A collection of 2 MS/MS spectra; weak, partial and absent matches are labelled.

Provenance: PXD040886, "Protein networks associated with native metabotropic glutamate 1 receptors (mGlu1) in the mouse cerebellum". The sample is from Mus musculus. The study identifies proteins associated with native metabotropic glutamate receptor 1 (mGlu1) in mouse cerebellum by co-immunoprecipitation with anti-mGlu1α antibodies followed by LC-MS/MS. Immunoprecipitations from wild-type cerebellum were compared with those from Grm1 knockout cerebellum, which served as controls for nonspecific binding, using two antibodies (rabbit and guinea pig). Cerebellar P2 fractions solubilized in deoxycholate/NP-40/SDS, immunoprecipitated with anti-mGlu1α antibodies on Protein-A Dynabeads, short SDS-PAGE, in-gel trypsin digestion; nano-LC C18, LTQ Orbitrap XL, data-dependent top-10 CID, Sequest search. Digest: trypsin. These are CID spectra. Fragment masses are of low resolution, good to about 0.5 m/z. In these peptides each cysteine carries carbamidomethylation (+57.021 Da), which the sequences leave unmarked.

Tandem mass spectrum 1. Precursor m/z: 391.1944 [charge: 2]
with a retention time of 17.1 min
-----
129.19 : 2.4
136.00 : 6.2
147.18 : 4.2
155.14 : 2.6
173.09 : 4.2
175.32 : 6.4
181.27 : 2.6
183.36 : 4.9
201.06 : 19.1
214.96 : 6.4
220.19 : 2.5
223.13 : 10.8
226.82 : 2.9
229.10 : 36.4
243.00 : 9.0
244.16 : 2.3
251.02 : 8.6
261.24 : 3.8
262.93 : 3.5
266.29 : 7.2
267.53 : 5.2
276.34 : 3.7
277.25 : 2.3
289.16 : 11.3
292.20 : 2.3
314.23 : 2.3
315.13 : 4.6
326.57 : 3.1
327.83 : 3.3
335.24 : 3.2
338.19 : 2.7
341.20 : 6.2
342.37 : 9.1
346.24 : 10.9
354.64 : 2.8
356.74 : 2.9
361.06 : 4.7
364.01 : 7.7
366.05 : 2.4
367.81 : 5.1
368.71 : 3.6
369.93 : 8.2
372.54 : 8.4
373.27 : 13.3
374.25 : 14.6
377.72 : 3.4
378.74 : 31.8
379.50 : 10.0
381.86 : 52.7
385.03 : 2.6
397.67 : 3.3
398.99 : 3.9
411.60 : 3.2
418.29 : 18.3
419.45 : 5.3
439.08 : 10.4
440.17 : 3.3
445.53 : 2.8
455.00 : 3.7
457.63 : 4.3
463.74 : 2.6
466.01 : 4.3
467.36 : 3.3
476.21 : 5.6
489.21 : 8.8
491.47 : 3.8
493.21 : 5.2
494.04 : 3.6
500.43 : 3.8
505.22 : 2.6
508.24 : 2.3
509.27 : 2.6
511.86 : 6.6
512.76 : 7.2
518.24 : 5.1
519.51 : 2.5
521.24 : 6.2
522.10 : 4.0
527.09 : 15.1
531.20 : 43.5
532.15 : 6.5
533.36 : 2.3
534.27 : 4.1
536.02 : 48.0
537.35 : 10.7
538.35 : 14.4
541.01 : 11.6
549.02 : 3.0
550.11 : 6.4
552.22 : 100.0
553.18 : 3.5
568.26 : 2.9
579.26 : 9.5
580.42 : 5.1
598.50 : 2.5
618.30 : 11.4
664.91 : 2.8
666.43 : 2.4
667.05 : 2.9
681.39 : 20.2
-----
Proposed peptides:
* YSLEGGR (0.80)
Ion assignments: y3 at 289.16 | y4 at 418.29 | y5 at 531.20 | y6 at 618.30 | b2 at 251.02 | b4 at 493.21 | b3-H2O at 346.24 | a2 at 223.13 | precursor-H2O++ at 381.86 | y4 isotope at 419.45

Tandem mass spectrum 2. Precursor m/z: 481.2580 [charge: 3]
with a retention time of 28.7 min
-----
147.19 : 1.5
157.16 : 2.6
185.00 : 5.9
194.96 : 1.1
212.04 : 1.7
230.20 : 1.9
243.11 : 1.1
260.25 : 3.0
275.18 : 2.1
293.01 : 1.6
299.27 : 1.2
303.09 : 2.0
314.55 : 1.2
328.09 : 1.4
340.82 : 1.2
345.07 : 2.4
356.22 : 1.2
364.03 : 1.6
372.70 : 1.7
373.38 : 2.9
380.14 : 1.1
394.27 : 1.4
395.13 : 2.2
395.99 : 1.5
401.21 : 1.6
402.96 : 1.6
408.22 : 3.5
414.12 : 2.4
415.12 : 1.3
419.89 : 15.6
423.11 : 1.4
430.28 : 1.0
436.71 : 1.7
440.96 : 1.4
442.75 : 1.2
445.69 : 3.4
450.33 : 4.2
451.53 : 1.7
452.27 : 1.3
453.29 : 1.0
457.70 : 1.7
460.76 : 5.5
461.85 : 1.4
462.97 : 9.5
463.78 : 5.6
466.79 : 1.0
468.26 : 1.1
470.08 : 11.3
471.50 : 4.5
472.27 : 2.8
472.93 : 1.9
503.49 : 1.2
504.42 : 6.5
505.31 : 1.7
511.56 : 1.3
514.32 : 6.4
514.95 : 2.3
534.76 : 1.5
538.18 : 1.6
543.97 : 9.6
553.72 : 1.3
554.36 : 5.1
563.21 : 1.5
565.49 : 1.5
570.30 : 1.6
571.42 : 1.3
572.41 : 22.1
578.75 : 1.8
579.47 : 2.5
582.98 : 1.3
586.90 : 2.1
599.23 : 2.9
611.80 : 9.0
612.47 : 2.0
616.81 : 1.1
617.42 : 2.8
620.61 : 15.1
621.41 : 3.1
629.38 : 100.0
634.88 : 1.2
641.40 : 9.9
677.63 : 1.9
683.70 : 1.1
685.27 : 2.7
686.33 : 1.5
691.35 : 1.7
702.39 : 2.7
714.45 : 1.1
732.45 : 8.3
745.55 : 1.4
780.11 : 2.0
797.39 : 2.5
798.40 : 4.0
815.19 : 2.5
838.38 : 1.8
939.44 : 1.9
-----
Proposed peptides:
* ALNGFTPLHIACK (0.90)
Ion assignments: y7++ at 419.89 | y8++ at 470.08 | y9++ at 543.97 | y10++ at 572.41 | y11++ at 629.38 | b2 at 185.00 | y11-H2O++ at 620.61 | a2 at 157.16